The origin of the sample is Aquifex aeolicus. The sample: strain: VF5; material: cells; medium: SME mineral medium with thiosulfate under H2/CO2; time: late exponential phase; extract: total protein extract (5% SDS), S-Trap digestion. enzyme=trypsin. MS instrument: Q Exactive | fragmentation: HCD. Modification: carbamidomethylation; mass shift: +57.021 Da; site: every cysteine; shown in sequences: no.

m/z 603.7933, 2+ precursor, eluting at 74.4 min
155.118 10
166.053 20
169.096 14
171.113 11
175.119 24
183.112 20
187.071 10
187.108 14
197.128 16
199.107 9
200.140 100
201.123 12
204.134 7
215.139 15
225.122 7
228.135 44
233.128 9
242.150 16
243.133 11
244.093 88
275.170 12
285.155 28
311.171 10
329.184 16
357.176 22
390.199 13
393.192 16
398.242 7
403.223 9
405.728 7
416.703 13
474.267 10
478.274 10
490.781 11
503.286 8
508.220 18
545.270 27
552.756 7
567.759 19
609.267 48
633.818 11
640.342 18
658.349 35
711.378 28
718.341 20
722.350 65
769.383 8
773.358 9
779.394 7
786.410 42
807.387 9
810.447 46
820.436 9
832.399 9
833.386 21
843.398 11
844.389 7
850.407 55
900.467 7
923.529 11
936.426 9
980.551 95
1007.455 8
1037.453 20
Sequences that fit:
* GGEIQLTDAM[Oxidation]R (firm)
Modifications: oxidation on M10 | Chemical formula: C48H83N15O19S | Matched intensity: 38% | Bonds covered: 7 of 10 | Protein: UTP--glucose-1-phosphate uridylyltransferase (galF, O67602) | Protein's organism: Aquifex aeolicus | Residues whose order the peaks leave open: G1-E3, A9-M10
Fragment annotation: 175.119: y1; 244.093: b3; 329.184: a4; 357.176: b4; 393.192: y3; 416.703: y7-H2O^2; 508.220: y4; 545.270: y5-CH4SO; 609.267: y5; 658.349: y6-CH4SO; 722.350: y6; 786.410: y7-CH4SO; 832.399: y7-H2O; 833.386: y7-NH3; 850.407: y7
Probable co-eluting peptide: NIGIVAHIDAGK (2+), giving 204.134: y2; 228.135: b2; 275.170: y3; 285.155: b3; 390.199: y4; 398.242: b4; 503.286: y5; 640.342: y6; 711.378: y7; 810.447: y8; 923.529: y9; 980.551: y10